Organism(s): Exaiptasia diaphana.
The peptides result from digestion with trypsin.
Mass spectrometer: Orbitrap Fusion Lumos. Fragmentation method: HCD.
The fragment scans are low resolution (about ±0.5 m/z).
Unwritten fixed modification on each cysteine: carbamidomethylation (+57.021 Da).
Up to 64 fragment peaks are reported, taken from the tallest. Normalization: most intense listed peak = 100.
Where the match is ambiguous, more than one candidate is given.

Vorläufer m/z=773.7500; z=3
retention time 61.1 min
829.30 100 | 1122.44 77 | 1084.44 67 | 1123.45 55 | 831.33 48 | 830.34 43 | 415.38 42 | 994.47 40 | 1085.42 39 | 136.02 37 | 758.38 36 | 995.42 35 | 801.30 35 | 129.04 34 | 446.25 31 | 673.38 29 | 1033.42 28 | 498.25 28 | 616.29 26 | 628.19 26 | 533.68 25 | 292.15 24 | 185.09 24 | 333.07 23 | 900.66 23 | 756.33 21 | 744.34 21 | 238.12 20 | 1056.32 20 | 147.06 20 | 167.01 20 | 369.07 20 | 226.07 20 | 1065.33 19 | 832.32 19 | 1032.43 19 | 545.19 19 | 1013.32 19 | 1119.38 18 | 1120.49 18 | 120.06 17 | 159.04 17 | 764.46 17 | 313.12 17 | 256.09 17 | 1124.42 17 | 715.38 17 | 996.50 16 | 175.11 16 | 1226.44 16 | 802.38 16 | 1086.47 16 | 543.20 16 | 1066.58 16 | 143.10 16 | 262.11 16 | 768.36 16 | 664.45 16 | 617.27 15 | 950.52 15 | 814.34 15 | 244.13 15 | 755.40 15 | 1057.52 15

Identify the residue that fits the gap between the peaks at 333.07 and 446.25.
The gap equals 113.18 and corresponds to leucine or isoleucine (L/I), which has a residue mass of 113.08.

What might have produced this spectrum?
RIVSTSNAPSAIGAYSQAVIADK [firm, 99%]

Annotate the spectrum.
129.04 [a1 or y1-H2O], 136.02 [immonium Y], 147.06 [y1], 167.01 [y3++], 185.09 [b3++], 262.11 [y2], 333.07 [y3], 369.07 [b3], 415.38 [b8++], 446.25 [y4], 533.68 [b11-H2O++ or y10++], 543.20 [b11++], 545.19 [y5], 616.29 [y6], 744.34 [y7], 758.38 [b7], 814.34 [y8-NH3], 829.30 [b8], 830.34 [b8 isotope], 831.33 [y8], 832.32 [y8 isotope], 994.47 [y9], 1013.32 [b10], 1065.33 [y10], 1084.44 [b11], 1085.42 [b11 isotope], 1122.44 [y11], 1123.45 [y11 isotope]

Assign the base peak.
Ion b8 is the peak at m/z 829.30: the first 8 residues (RIVSTSNA), charge 1+.

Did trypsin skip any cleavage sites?
1 skipped, after R1.

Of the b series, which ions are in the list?
b3, b7, b8, b10 and b11.

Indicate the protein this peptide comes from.
Uncharacterized protein (A0A913WT82), residues 14 to 36.